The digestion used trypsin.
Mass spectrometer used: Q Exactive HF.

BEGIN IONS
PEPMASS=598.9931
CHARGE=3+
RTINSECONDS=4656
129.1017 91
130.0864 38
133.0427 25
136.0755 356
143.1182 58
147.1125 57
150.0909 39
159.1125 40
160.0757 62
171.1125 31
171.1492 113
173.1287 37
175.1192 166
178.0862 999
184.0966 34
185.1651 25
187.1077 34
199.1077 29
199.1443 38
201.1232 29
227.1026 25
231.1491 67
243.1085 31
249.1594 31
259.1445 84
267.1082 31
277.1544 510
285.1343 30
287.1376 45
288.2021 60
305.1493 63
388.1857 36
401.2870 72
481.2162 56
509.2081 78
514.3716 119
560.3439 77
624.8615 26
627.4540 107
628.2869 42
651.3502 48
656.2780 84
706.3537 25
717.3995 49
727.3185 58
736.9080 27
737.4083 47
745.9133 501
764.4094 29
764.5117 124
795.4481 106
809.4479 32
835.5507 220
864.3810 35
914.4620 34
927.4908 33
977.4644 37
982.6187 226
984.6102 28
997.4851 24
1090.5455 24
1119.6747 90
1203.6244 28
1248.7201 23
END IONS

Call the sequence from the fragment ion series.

The 3+ precursor ion, m/z 598.9931, has neutral mass 1793.957 Da.

We read the y series from the C-terminus, starting from water plus a proton (19.018):
y1 175.1192: +156.1014 = R
y2 288.2021: +113.0829 = L/I
y3 401.2870: +113.0849 = L/I
y4 514.3716: +113.0846 = L/I
y5 627.4540: +113.0824 = L/I
y6 764.5117: +137.0577 = H
y7 835.5507: +71.0390 = A
y8 982.6187: +147.0680 = F
y9 1119.6747: +137.0560 = H
y10 1248.7201: +129.0454 = E
MH+ exceeds the last y ion by 546.24, corresponding to a gap that this step does not resolve

From these steps alone: <546.24>EHFAHLLLLR. Any L could be I.

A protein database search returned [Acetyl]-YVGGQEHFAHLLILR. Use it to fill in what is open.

- [Acetyl]-YVGGQ: calculated 546.244, observed 546.24
Total: 1793.958 Da calculated, 1793.957 Da from the precursor.

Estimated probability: 85%
Annotated peaks:
136.0755	imm. Y
175.1192	y1
178.0862	a1
243.1085	internal-GGQ
267.1082	internal-EH
277.1544	a2
285.1343	internal-HF
287.1376	b2-H2O
288.2021	y2
305.1493	b2
401.2870	y3
514.3716	y4
560.3439	y9++
624.8615	y10++
627.4540	y5
717.3995	y12++
736.9080	y13-H2O++
737.4083	y13-NH3++
745.9133	y13++
764.5117	y6
795.4481	y14++
835.5507	y7
982.6187	y8
1119.6747	y9
1248.7201	y10